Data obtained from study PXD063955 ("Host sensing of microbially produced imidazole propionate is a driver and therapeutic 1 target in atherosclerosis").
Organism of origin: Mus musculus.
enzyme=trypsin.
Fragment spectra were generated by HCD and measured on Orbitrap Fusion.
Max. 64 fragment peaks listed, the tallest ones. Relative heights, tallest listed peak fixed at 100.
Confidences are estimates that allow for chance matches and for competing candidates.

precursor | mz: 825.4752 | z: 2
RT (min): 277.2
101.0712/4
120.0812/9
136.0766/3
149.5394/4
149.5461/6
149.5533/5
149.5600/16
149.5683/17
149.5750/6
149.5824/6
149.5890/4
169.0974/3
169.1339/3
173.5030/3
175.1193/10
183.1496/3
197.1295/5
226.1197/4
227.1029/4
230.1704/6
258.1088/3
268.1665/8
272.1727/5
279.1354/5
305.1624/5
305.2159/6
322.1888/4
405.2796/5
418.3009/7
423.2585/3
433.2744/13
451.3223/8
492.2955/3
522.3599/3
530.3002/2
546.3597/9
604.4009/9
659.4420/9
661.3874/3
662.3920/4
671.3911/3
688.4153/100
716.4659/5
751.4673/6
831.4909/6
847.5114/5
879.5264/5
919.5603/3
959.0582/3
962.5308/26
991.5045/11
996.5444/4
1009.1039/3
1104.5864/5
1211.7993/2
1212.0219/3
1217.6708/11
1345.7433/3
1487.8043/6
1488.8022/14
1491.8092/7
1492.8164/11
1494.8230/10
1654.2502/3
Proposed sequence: (+304.21)-QLIGMDPVAVFR
Estimated probability: 99%
Other contenders: none
Theoretical neutral mass: 1648.9295 Da
Mass error: +3.8 ppm
Explained intensity: 53%
Backbone bonds with an ion: 9 of 11
From protein: Unconventional myosin-IXb (Myo9b, Q9QY06)
Protein positions: 673-684
Organism: Mus musculus
Precursor neutral mass: 1648.936 Da
What each peak is:
175.1193 → y1
322.1888 → y2
492.2955 → y4
688.4153 → y6
991.5045 → y9
1104.5864 → y10
1217.6708 → y11
433.2744 → b1
546.3597 → b2
659.4420 → b3
716.4659 → b4
847.5114 → b5
962.5308 → b6
305.1624 → y2-NH3
671.3911 → y6-NH3
405.2796 → a1
169.1339 → PV-CO internal
197.1295 → PV internal
268.1665 → PVA internal
101.0712 → immonium Q
120.0812 → immonium F
305.2159 → tag ion